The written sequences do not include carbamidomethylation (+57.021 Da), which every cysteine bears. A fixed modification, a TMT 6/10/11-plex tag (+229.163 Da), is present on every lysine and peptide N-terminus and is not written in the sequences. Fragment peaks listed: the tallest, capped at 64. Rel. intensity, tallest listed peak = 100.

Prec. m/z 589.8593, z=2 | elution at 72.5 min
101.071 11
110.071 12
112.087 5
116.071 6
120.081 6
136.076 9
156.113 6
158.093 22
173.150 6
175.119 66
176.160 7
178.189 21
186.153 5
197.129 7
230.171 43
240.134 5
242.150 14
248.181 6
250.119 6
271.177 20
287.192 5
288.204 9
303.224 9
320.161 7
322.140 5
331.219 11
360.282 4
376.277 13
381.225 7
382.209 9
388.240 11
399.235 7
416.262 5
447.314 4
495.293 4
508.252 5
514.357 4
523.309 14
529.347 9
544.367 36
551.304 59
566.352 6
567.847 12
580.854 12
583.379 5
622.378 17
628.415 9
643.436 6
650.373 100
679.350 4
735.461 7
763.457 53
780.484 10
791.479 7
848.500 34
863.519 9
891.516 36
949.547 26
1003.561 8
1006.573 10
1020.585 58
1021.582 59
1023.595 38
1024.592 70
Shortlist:
- TGYVLQIR, 0.99
Mods: only the fixed ones
Chemical formula: C51[13C]4H92N13[15N]O14
Monoisotopic mass: 1177.7022 Da
Precursor mass error: +1.6 ppm
Matched intensity: 55%
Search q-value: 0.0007
Source protein: Pappalysin-1 (PAPPA, Q13219)
Protein's organism: Homo sapiens
Ion assignments: 101.071 = immonium Q; 112.087 = immonium R-NH3; 136.076 = immonium Y; 158.093 = y1-NH3; 175.119 = y1; 230.171 = cleaved tag; 242.150 = internal LQ; 271.177 = y2-NH3; 288.204 = y2; 303.224 = a1; 320.161 = internal GYV; 331.219 = b1; 388.240 = b2; 399.235 = y3-NH3; 416.262 = y3; 523.309 = a3; 529.347 = y4; 551.304 = b3; 580.854 = p-H2O(2+); 622.378 = a4; 628.415 = y5; 650.373 = b4; 735.461 = a5; 763.457 = b5; 791.479 = y6; 848.500 = y7; 863.519 = a6; 891.516 = b6

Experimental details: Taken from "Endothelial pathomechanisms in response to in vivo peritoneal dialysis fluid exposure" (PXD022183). Organism of origin: Homo sapiens. Micro-dissected arteriolar rings lysed in urea/thiourea/CHAPS buffer, FASP tryptic digestion, TMT 10-plex labelling, pooled, high-pH reverse-phase offline fractionation, low-pH nano-LC-MS/MS with data-dependent top-15 HCD on Orbitrap. The digesting enzyme was trypsin. Instrument and fragmentation method: Q Exactive, HCD.